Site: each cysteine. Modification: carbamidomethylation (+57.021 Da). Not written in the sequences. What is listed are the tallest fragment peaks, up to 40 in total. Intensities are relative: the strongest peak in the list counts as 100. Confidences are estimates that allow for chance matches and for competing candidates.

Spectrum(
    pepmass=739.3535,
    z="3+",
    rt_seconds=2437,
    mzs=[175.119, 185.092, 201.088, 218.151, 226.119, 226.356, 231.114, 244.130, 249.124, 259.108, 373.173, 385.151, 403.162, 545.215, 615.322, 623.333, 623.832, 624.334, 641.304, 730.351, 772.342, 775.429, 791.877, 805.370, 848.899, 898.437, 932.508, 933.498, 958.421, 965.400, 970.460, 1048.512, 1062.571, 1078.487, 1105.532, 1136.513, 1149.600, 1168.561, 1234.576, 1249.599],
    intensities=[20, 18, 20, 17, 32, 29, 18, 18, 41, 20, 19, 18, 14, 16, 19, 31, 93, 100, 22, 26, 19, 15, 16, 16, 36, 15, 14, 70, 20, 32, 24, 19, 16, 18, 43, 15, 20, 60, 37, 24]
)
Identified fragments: y1 at 175.119, y5 at 641.304, y6 at 772.342, y7 at 958.421, y9 at 1168.561, y13²⁺ at 791.877, y14²⁺ at 848.899, y15²⁺ at 898.437, y17²⁺ at 970.460, b2-H2O at 259.108, b4-H2O at 403.162, a2 at 249.124, int(GSV-H2O) at 226.119, int(GSV) at 244.130
Top candidate: EFGSVNGDNKPIWMHAEER
Match probability: 0.90
Modified residues: none; Precursor error: +12.2 ppm; Share of listed intensity explained: 32%; Bonds covered: 9 of 18; Source protein: Kinesin light chain 2 (KLC2, Q9H0B6); Location: 400-418; Taxon: Homo sapiens; Measured neutral mass: 2215.039 Da

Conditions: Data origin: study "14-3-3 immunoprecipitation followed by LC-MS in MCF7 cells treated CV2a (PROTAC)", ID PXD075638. Sample origin: Homo sapiens. Conditions of this sample: strain: MCF7; material: cells; extract: pan-14-3-3 immunoprecipitation. Cleavage enzyme: trypsin. Instrument = Orbitrap Exploris 480; fragmentation = HCD.